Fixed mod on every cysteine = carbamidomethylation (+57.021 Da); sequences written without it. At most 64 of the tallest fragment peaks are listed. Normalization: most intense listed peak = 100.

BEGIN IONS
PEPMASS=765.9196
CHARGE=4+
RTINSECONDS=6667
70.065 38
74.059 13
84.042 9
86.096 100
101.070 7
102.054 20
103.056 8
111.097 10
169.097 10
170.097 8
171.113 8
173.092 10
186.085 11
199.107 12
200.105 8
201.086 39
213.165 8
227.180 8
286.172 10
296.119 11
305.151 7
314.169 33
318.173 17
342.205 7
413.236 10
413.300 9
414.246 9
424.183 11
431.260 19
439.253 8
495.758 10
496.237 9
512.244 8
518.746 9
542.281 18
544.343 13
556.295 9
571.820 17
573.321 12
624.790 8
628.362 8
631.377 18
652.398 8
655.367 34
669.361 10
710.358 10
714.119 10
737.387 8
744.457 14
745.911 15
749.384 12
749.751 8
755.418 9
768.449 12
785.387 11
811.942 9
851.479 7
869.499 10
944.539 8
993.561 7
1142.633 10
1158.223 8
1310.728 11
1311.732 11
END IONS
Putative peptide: AEIVELITQLEAQNPTPAPTEALSLLNGK (0.99)
Calculated mass: 3059.6390 Da
Mass error: +3.3 ppm
Backbone bonds with an ion: 17 of 28
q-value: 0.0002
Source protein: Plastid-lipid-associated protein (L484_014140, W9R965)
Residues: 123-151
Observed mass: 3059.649 Da
Ions assigned: 70.065 -> immonium P, 74.059 -> y1++, 86.096 -> immonium L/I, 101.070 -> immonium Q, 102.054 -> immonium E, 169.097 -> internal PA, 171.113 -> internal PT-CO, 173.092 -> a2, 199.107 -> internal PT, 201.086 -> b2, 286.172 -> a3, 314.169 -> b3, 318.173 -> y3, 413.236 -> b4, 431.260 -> y4, 496.237 -> internal PAPTE, 542.281 -> b5, 544.343 -> y5, 571.820 -> y11++, 631.377 -> y6, 655.367 -> b6, 744.457 -> y7, 745.911 -> y15-H2O++, 768.449 -> b7, 811.942 -> y16++, 851.479 -> b8-H2O, 869.499 -> b8, 944.539 -> y9, 1142.633 -> y11, 1310.728 -> b12, 1311.732 -> b12 M+1

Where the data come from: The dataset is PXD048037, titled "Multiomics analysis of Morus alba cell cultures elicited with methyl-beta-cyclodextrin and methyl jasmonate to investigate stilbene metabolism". This sample is of Morus alba origin. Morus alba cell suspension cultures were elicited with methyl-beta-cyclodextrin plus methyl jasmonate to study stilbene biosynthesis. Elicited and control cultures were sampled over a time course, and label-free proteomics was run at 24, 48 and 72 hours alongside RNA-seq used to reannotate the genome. Conditions of this sample: material: suspension culture cells; extract: total protein, phenol extraction, tryptic digest. The protease here was trypsin. MS/MS on 6550 iFunnel Q-TOF LC/MS, fragmentation by CID.